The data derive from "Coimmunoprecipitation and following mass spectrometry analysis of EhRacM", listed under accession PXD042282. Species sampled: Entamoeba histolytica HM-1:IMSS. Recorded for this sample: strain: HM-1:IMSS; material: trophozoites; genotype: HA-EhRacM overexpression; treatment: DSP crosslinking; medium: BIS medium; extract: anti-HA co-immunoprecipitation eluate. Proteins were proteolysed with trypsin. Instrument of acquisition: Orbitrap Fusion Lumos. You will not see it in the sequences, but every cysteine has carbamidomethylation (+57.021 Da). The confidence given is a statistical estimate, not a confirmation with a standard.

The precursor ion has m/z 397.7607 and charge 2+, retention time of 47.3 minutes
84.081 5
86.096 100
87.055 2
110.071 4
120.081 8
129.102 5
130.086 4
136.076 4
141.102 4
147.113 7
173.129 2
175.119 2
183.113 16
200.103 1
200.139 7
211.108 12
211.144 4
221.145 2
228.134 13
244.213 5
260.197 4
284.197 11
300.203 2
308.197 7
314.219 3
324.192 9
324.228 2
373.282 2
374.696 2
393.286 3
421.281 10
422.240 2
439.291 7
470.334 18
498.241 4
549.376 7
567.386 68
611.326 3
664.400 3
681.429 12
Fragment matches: y1 +K (147.113), y2 +I (260.197), y3 +L (373.282), y4 +P (470.334), y5 +P (567.386), y5++ (284.197), y6 +N (681.429), b2 +IN (228.134), b4 +PP (422.240), y1-H2O (129.102), y1-NH3 (130.086), y6-NH3 (664.400), b2-NH3 (211.108), a2 (200.139), int(PL) (211.144), int(PPL) (308.197), int(PLI) (324.228), int(PPLI) (421.281), K-NH3 immonium (84.081), L/I immonium (86.096), N immonium (87.055)
Peptide: INPPLIK
Assignment confidence: 99%
Competing matches: n/a
Modified residues: none
Molecular formula: C38H67N9O9
Matched intensity: 77%
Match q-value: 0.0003
Organism: Entamoeba histolytica
Neutral mass: 793.507 Da